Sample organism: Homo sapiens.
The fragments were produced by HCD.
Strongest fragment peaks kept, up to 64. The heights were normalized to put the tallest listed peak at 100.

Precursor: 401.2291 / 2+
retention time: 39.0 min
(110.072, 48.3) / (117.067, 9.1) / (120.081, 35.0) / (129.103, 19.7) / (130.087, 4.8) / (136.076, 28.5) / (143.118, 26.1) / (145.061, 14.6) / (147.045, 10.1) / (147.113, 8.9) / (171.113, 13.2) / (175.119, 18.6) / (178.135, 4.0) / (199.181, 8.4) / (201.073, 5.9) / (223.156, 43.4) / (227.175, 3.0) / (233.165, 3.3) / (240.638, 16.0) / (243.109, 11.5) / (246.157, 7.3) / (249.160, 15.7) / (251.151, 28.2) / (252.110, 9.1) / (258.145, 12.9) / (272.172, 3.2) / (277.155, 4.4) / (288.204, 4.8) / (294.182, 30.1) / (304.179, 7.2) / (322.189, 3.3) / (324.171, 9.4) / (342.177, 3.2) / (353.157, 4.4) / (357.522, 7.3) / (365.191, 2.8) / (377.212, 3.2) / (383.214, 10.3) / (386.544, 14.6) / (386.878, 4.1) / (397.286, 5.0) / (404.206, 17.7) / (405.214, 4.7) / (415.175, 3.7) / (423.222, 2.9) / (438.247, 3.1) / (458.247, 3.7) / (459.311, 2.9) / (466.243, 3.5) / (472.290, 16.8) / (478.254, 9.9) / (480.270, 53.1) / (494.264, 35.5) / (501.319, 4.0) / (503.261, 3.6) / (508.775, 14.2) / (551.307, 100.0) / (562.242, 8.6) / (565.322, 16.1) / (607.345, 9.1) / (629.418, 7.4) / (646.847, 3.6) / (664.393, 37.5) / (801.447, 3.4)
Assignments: 110.072 -> H immonium, 175.119 -> y1, 223.156 -> a2, 240.638 -> y4++, 246.157 -> y2, 251.151 -> b2, 304.179 -> b3-H2O, 322.189 -> b3, 383.214 -> y3, 480.270 -> y4, 551.307 -> y5, 664.393 -> y6, 801.447 -> precursor
Top candidate: HIAPHAR (99%)
Calculated mass: 800.4406 Da
Explained intensity: 42%
From protein: DNA-binding protein Ikaros (IKZF1, Q13422)
Location: 417-423
Measured neutral mass: 800.444 Da